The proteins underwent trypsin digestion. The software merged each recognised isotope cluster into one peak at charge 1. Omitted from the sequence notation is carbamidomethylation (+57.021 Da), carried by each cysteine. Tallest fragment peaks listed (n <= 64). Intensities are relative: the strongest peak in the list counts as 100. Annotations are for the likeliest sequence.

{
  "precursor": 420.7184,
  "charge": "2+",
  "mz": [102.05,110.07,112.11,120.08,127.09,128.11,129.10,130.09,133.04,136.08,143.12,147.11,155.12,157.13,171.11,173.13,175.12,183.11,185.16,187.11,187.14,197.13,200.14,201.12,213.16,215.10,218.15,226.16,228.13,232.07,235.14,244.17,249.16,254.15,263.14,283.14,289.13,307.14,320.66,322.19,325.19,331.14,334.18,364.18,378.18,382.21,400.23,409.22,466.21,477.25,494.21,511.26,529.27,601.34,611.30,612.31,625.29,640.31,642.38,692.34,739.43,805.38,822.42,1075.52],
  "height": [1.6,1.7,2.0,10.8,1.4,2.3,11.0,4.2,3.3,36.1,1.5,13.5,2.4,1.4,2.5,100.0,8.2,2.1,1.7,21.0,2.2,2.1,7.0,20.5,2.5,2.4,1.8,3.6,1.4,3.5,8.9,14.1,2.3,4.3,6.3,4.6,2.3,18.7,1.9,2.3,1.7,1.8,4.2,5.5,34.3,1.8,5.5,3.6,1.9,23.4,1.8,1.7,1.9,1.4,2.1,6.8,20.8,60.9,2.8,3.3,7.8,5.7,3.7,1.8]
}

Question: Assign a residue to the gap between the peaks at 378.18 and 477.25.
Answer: The residue mass of valine (V) is 99.07, which matches the gap of 99.07.

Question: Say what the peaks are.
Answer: y1 147.11; y2 307.14; y3 378.18; y4 477.25; y5 640.31; y5^2+ 320.66; b2 201.12; b3 364.18; y1-H2O 129.10; y1-NH3 130.09; y2-H2O 289.13; b2-H2O 183.11; a2 173.13; internal-VA-CO 143.12; internal-VA 171.11; internal-AC 232.07; internal-YV-CO 235.14; internal-YV 263.14; internal-VAC 331.14; internal-YVA 334.18; internal-YVAC 494.21; imm. C(cam) 133.04; imm. Y 136.08

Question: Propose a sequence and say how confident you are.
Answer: SLYVACK
Conf.: good, 95%